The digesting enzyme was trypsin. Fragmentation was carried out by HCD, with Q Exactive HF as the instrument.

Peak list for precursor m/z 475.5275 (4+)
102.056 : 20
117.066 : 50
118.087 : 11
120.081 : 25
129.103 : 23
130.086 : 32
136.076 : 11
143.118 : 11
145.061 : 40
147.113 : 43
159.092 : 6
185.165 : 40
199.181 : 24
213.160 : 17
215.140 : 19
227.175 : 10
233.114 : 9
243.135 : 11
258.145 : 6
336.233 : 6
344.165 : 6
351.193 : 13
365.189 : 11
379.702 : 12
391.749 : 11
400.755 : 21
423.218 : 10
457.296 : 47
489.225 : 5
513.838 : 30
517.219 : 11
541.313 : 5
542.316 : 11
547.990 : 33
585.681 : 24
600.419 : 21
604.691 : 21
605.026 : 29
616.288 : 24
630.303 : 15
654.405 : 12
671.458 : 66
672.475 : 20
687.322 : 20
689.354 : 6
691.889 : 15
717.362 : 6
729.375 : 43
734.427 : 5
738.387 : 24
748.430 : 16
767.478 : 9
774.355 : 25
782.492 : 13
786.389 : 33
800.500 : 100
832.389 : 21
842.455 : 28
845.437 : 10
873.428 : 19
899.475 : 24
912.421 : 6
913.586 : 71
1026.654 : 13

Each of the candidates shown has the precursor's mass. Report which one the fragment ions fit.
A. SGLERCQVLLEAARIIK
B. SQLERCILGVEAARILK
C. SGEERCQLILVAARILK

A (SGLERCQVLLEAARIIK).

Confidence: 0.99
Peak assignments:
- 147.11: y_1
- 600.42: y_5
- 671.46: y_6
- 336.23: y_6^2
- 800.50: y_7
- 400.76: y_7^2
- 913.59: y_8
- 457.30: y_8^2
- 513.84: y_9^2
- 547.99: y_14^3
- 585.68: y_15^3
- 604.69: y_16^3
- 145.06: b_2
- 258.15: b_3
- 774.36: b_7
- 873.43: b_8
- 129.10: y_1-H2O
- 130.09: y_1-NH3
- 782.49: y_7-H2O
- 391.75: y_7-H2O^2
- 117.07: a_2
- 845.44: a_8
- 185.17: internal-VL-CO
- 199.18: internal-LL-CO
- 213.16: internal-VL
- 215.14: internal-LE-CO
- 227.18: internal-LL
- 243.14: internal-LE
- 517.22: internal-ERCQ
- 102.06: immonium E
- 605.03: y_16^3 13C